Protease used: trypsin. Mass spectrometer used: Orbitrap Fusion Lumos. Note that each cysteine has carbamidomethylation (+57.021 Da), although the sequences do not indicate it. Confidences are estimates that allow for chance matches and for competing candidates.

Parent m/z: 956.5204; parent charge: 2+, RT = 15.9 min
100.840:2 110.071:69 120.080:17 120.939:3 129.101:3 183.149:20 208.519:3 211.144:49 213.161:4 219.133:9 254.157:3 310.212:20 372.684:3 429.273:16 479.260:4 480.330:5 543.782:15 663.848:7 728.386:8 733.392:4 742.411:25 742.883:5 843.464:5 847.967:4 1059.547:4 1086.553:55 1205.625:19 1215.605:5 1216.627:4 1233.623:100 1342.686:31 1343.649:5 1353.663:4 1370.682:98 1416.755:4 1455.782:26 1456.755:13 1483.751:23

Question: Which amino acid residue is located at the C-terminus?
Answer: Threonine, i.e. T.

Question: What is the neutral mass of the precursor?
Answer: A neutral mass of 1911.026 Da follows from (m/z − 1.00728) × 2.

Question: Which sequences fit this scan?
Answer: RPLIFDTNEFHIPLVT
Probability correct: 99%

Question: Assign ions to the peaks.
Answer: 110.07 (H immonium), 120.08 (F immonium), 183.15 (int PL-CO), 211.14 (int PL), 213.16 (int LV), 219.13 (y2), 254.16 (b2), 310.21 (int PLV), 429.27 (y4), 479.26 (b8 2+), 480.33 (b4), 543.78 (b9 2+), 733.39 (b12-H2O 2+), 742.41 (b6), 843.46 (b7), 1086.55 (b9), 1205.63 (a10), 1215.61 (b10-H2O), 1233.62 (b10), 1342.69 (a11), 1353.66 (b11-NH3), 1370.68 (b11), 1483.75 (b12)